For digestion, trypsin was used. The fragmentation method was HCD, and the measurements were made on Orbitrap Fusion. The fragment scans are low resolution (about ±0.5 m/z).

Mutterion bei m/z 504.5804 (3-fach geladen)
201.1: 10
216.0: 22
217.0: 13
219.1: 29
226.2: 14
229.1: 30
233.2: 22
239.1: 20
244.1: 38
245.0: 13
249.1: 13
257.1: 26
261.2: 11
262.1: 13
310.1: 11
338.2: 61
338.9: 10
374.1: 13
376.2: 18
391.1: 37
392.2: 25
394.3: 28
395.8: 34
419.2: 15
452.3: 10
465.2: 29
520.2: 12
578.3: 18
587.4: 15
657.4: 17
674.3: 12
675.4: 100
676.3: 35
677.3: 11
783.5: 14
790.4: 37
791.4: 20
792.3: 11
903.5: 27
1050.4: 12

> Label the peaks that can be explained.
201.1 b2-18 | 219.1 b2 | 233.2 y4^2 | 239.1 y2-18 | 257.1 y2 | 338.2 y6^2 | 376.2 y3-18 | 394.3 y3 | 395.8 y7^2 | 419.2 b7^2 | 452.3 y8^2 | 465.2 y4 | 578.3 y5 | 657.4 y6-18 | 675.4 y6 | 676.3 y6 13C | 790.4 y7 | 791.4 y7 13C | 903.5 y8 | 1050.4 y9

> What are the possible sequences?
AFNEFLDPLAHTH
Probability correct: 0.99

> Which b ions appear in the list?
b2 and b7.

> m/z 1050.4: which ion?
For m/z 1050.4, the assignment is y9: the last 9 residues (FLDPLAHTH), charge 1+.